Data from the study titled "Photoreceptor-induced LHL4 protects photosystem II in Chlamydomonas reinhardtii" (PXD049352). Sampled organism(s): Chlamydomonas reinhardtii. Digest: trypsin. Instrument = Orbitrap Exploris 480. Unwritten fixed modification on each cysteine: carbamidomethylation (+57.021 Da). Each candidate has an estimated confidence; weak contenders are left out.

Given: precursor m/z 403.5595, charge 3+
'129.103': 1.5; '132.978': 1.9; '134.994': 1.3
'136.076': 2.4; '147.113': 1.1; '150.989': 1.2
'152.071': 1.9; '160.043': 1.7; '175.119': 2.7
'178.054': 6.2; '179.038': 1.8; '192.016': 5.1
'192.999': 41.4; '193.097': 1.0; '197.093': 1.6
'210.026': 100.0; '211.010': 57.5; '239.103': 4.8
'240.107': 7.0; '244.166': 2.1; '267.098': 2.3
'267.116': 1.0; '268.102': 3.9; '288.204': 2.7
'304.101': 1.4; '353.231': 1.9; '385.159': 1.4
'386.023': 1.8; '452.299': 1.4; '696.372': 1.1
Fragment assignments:
147.11: y1 +K
244.17: y2 +P
353.23: b3 +RPV
452.30: b4 +V
696.37: b6 +ED
129.10: y1-H2O
Potential peptides: {"RPVVEDAPTPK": 0.90}
Theoretical neutral mass: 1207.6561 Da
Bonds covered: 5 of 10
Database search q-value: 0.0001
Protein match: YdbS-like PH domain-containing protein (CHLRE_08g358540v5, A0A2K3DG80)
Protein's organism: Chlamydomonas reinhardtii
Precursor neutral mass: 1207.657 Da
Stretches of unproven order: R1-V3, E5-D6, A7-T9